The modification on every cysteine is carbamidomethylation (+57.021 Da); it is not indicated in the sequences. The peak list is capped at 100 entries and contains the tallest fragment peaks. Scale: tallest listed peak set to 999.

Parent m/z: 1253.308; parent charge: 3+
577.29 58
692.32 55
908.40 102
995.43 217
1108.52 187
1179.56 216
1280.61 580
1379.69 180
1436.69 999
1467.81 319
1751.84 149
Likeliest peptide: LKPEEAVQATLSSLPDEVVDTVGVTALSSEDSVSER, probable
Mods: none
Calculated mass: 3756.8793 Da
Share of listed intensity explained: 100%
Precursor neutral mass: 3756.902 Da
Identified fragments: 577.29 y_5, 692.32 y_6, 908.40 y_8, 995.43 y_9, 1108.52 y_10, 1179.56 y_11, 1280.61 y_12, 1379.69 y_13, 1436.69 y_14, 1467.81 b_14, 1751.84 y_17

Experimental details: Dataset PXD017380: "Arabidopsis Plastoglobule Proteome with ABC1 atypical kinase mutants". Taxonomy: Arabidopsis thaliana. Sample details: strain: Col-0; time: 2.5 weeks growth; medium: soil, 16 hour photoperiod. Protease for the digest: trypsin. Instrument | Q Exactive.